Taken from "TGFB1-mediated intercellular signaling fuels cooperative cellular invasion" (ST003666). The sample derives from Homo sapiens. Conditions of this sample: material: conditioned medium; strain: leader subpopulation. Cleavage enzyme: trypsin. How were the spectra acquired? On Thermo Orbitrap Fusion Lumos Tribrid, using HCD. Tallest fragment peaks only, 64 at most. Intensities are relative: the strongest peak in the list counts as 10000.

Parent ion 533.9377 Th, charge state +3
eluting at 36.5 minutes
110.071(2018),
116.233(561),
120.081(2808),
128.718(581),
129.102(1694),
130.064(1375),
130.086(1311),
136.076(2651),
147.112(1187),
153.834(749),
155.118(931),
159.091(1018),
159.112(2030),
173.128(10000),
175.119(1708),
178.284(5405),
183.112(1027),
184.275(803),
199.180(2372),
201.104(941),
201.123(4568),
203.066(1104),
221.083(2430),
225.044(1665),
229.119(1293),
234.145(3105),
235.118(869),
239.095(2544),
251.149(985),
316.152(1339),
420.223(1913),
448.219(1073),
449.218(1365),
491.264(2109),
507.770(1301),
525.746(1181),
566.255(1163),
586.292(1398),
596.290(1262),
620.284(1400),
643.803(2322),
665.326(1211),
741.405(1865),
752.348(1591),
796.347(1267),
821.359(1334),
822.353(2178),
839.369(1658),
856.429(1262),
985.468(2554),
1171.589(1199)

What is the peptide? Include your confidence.
1) LSIDSVEDHLAWSK, 99%

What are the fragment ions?
Imm-H at 110.071; y1-H2O+ at 129.102; y1-NH3+ at 130.086; y1+ at 147.112; Imm-W at 159.091; a2+ at 173.128; b2-H2O+ at 183.112; b2+ at 201.123; int. DS at 203.066; int. ID at 229.119; y2+ at 234.145; int. HL at 251.149; int. SID at 316.152; y3+ at 420.223; y4+ at 491.264; y10++ at 586.292; y11++ at 643.803; y6+ at 741.405; y7+ at 856.429; y8+ at 985.468

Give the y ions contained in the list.
y1, y2, y3, y4, y6, y7, y8, y10 and y11.

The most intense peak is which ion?
The peak at m/z 173.128 is a2+: the first 2 residues (LS), charge 1+, minus CO.

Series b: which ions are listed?
b2.

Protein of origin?
Peroxiredoxin-6 (PRDX6, P30041), residues 71 to 84.